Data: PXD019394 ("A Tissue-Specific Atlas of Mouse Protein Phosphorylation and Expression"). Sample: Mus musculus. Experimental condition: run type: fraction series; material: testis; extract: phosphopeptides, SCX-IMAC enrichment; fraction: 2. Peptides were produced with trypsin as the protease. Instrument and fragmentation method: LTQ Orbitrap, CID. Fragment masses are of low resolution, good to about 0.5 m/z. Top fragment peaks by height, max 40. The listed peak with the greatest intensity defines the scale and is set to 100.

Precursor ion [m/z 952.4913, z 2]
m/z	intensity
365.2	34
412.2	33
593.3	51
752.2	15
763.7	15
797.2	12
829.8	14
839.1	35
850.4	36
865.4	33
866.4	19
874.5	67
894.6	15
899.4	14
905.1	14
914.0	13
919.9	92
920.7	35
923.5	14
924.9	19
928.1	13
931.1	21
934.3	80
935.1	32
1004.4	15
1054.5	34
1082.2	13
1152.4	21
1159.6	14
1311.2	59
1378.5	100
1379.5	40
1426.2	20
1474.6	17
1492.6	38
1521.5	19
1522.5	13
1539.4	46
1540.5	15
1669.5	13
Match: (carb)-LAALNPESNTSGLDIFAK (90%)
Elemental formula: C83H134N22O29
Theoretical neutral mass: 1902.9687 Da
Precursor error: -0.3 ppm
Bonds covered: 8 of 17
Peak assignments: 365.2 is y3, 593.3 is y5, 850.4 is y8, 1152.4 is y11, 1378.5 is y13, 1492.6 is y14, 874.5 is y17^2+, 412.2 is b4, 752.2 is b7, 839.1 is b8, 1054.5 is b10, 1474.6 is y14-H2O, 829.8 is y16-H2O^2+, 1521.5 is b15-H2O, 1669.5 is b16-NH3, 1379.5 is y13 M+1, 1522.5 is b15-H2O M+1